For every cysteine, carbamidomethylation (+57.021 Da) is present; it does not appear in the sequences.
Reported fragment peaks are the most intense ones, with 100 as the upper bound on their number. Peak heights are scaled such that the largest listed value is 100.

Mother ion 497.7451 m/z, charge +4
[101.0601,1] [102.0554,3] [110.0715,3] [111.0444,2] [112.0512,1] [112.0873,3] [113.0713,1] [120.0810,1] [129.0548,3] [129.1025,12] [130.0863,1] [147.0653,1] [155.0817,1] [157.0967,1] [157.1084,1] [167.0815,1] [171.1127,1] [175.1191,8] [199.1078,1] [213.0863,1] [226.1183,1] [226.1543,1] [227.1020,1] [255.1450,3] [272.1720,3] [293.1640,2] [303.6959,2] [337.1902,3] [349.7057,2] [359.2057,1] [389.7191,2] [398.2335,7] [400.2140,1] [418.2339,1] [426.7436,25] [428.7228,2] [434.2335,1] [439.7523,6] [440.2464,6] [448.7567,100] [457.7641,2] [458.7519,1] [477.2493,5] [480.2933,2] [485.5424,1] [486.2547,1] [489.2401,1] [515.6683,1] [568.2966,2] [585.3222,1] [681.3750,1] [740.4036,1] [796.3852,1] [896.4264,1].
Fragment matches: nothing assigned
Putative peptide: unidentified

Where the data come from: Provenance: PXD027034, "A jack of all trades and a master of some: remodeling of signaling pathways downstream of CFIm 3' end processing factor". Origin (species): Homo sapiens. The sample: material: cultured cells (cell line). The data come from Q Exactive HF.